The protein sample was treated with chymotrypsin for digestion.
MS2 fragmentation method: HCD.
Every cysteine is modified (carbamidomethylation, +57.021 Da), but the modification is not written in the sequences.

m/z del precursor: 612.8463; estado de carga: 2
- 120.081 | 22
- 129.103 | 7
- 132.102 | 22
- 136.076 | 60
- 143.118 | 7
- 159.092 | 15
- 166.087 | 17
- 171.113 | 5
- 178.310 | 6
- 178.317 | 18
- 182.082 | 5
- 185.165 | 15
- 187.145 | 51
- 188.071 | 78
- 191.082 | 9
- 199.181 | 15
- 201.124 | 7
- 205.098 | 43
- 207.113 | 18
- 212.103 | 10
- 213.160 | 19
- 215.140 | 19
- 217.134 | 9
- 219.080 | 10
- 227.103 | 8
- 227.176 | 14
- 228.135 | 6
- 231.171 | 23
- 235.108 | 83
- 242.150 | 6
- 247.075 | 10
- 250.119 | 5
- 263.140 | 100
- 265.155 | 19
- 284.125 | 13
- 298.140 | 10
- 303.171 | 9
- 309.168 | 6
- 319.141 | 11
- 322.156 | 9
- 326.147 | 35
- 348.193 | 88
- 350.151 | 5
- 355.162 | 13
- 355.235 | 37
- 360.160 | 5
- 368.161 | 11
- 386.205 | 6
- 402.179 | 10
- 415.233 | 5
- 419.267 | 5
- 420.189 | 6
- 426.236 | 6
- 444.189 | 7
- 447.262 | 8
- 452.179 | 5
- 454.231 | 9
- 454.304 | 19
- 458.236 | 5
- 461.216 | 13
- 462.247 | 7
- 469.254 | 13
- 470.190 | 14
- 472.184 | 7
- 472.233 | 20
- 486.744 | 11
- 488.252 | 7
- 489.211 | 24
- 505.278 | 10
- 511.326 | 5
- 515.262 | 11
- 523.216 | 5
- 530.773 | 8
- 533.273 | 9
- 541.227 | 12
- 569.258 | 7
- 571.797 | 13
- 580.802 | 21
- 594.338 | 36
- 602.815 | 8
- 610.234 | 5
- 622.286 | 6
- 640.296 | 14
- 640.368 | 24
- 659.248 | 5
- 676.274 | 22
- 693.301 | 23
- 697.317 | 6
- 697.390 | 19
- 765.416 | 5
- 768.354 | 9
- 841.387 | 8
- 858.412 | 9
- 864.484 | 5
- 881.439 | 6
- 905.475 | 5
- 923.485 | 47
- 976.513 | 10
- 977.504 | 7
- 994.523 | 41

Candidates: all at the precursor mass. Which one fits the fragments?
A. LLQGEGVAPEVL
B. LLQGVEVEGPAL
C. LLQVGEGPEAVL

Which one? C, LLQVGEGPEAVL. b and y ion matches: 6 for A, 5 for B and 10 for C.

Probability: 0.99
Labelled peaks:
132.102: y1 +L
231.171: y2 +V
227.176: b2 +LL
355.235: b3 +Q
454.304: b4 +V
511.326: b5 +G
640.368: b6 +E
697.390: b7 +G
923.485: b9 +PE
994.523: b10 +A
213.160: y2-H2O
905.475: b9-H2O
976.513: b10-H2O
977.504: b10-NH3
199.181: a2